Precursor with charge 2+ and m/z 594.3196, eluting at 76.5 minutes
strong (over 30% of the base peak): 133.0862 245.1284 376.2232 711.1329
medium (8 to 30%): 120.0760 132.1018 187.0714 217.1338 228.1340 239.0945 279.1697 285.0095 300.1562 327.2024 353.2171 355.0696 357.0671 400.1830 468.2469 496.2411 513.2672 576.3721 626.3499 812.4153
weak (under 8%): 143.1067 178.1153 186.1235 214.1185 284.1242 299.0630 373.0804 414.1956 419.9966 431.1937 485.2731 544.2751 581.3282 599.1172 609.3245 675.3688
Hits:
#1 GEINVIGEPFL 99%
Modifications: none | Molecular formula: C55H86N12O17 | Calculated monoisotopic mass: 1186.6234 Da | Matched intensity: 61% | Bonds covered: 8 of 10 | Taxon: Homo sapiens | Precursor neutral mass: 1186.625 Da
Ions assigned: 132.1018 (y1), 186.1235 (int NV-CO), 187.0714 (b2), 214.1185 (int NV), 217.1338 (int PF-CO), 228.1340 (int IN), 245.1284 (int PF), 279.1697 (y2), 284.1242 (int GEP), 300.1562 (b3), 327.2024 (int INV), 376.2232 (y3), 414.1956 (b4), 431.1937 (int GEPF), 485.2731 (a5), 496.2411 (b5-NH3), 513.2672 (b5), 544.2751 (y5-H2O), 609.3245 (b6-NH3), 626.3499 (b6), 675.3688 (y6), 812.4153 (b8)

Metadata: Species of origin: Homo sapiens. Cell pellets lysed in IGEPAL buffer; serial immunoaffinity capture (BB7.2 then W6/32); acid elution, 5 kDa filter, C18 desalting, iRT spike; nanoLC-MS/MS on Q Exactive Plus, DDA, HCD. No protease was used to prepare these peptides.